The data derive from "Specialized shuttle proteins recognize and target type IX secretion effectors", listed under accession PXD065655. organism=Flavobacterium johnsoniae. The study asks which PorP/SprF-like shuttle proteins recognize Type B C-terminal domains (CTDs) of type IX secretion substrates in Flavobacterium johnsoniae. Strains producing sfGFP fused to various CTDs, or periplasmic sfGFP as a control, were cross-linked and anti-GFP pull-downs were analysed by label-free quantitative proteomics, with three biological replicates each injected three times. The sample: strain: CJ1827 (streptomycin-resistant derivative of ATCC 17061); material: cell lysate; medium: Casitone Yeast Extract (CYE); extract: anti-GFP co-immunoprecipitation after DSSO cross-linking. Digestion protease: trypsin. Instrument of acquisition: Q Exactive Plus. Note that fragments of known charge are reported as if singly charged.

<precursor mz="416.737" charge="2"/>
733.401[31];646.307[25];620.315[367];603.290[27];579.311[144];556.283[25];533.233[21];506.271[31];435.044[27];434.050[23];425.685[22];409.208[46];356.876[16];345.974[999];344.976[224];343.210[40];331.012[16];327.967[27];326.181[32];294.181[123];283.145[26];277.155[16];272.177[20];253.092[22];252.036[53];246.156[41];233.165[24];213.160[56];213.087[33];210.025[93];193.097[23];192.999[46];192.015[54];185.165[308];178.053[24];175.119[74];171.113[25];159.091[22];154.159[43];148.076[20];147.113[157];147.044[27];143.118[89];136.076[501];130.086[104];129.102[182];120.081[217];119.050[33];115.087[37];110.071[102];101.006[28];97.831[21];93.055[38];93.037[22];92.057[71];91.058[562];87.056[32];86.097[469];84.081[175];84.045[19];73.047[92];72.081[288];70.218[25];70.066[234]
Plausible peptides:
#1 VINYPAR 99%
Calculated monoisotopic mass: 831.4603 Da
Explained intensity: 37%
Cleavages seen: 6 of 6
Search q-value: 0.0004
Measured neutral mass: 831.459 Da
Peak assignments: 175.12 = y1, 246.16 = y2, 343.21 = y3, 506.27 = y4, 620.32 = y5, 733.40 = y6, 213.16 = b2, 326.18 = y3-NH3, 603.29 = y5-NH3, 185.17 = a2, 70.07 = imm P, 72.08 = imm V, 86.10 = imm L/I, 87.06 = imm N, 136.08 = imm Y